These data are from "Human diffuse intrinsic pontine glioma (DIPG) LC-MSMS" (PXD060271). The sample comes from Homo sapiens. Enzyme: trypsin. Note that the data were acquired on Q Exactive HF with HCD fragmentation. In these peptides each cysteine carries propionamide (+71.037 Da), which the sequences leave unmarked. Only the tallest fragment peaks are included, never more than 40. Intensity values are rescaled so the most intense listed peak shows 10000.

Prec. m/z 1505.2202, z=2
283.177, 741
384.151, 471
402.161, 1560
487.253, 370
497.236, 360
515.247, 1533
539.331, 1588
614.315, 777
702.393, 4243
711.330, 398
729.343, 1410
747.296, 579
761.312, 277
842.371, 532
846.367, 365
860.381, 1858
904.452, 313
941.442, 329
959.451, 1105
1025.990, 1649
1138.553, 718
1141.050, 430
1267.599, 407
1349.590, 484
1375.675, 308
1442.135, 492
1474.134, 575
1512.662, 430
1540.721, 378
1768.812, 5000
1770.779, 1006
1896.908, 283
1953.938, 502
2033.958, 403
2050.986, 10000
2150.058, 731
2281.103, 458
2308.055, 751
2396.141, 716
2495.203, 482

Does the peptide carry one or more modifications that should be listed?
None.

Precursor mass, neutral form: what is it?
In daltons, 3008.426, from (m/z − 1.00728) × 2.

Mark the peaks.
539.331: y5
702.393: y6
904.452: y8
1138.553: y10
1267.599: y11
1540.721: y13
1768.812: y15
1896.908: y16
1953.938: y17
2050.986: y18
1025.990: y18^2
2150.058: y19
2281.103: y20
1141.050: y20^2
2396.141: y21
2495.203: y22
1375.675: y25^2
402.161: b5
515.247: b6
614.315: b7
729.343: b8
860.381: b9
959.451: b10
2308.055: b22
2033.958: y18-17
384.151: b5-18
497.236: b6-18
711.330: b8-18
842.371: b9-18
941.442: b10-18
487.253: a6
283.177: internal PGK

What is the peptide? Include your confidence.
SGDAAIVDMVPGKPMCVESFSDYPPLGR [99%]

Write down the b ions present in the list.
b5, b6, b7, b8, b9, b10 and b22.

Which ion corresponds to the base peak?
The ion y18 gives the peak at m/z 2050.986; it corresponds to the last 18 residues (PGKPMCVESFSDYPPLGR), charge 1+.

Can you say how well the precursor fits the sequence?
The calculated m/z is 1505.2114, so the error is +5.9 ppm.